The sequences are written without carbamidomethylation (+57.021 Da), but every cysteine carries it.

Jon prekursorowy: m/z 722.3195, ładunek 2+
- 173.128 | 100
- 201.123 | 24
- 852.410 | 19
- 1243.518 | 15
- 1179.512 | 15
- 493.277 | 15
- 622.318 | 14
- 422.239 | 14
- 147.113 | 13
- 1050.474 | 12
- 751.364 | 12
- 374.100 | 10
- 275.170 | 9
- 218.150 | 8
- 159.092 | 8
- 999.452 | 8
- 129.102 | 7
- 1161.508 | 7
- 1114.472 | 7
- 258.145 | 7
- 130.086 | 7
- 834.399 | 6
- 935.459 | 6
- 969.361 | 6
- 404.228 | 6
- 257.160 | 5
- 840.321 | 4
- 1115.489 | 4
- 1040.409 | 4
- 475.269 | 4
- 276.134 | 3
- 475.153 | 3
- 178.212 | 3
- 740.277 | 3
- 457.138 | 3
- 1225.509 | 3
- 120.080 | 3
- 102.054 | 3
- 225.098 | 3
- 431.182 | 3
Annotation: y1 147.113, y2 275.170, y3 422.239, y4 493.277, y5 622.318, y6 751.364, y7 852.410, y8 999.452, y9 1114.472, y10 1243.518, b2 201.123, y1-H2O 129.102, y1-NH3 130.086, y2-H2O 257.160, y2-NH3 258.145, y3-H2O 404.228, y4-H2O 475.269, y7-H2O 834.399, y9-CH4SO 1050.474, y10-CH4SO 1179.512, y10-H2O 1225.509, a2 173.128, int FQ 276.134, imm(E) 102.054, imm(F) 120.080
Best candidate: SIEDM[+15.9949]TEEAFQK, almost certain, 99%
Chemical formula: C60H94N14O25S | Calculated monoisotopic mass: 1442.6235 Da | Share of listed intensity explained: 81% | Bond coverage: 10 of 11 | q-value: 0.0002 | Measured neutral mass: 1442.624 Da

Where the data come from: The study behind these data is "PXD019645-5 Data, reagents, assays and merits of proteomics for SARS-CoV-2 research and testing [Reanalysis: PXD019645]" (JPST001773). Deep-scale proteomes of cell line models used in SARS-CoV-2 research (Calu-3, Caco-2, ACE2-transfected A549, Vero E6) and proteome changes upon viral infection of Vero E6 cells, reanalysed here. Digestion enzyme: trypsin. Tandem mass spectra were obtained on Orbitrap Fusion Lumos.